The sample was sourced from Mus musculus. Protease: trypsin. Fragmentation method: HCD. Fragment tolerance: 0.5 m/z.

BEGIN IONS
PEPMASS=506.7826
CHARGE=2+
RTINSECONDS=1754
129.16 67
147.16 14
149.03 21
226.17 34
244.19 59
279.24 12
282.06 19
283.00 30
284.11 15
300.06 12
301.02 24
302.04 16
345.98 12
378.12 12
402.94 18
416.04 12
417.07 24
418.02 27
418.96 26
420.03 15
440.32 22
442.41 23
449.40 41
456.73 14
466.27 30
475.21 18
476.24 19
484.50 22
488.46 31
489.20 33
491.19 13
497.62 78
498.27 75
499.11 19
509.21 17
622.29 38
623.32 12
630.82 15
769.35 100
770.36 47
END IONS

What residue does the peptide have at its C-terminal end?
Lysine (K).

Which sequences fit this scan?
* DKFIQHPK: 99%

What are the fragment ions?
147.16 (y1), 509.21 (y4), 622.29 (y5), 769.35 (y6), 449.40 (y7++), 129.16 (y1-H2O), 476.24 (a4), 226.17 (b2-H2O or y2-H2O), 244.19 (y2 or b2), 497.62 (parent-H2O++), 623.32 (y5 isotope), 770.36 (y6 isotope)

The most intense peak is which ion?
The signal at m/z 769.35 corresponds to y6, namely the last 6 residues (FIQHPK), charge 1+.

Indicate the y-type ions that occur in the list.
y1, y4, y5, y6 and y7.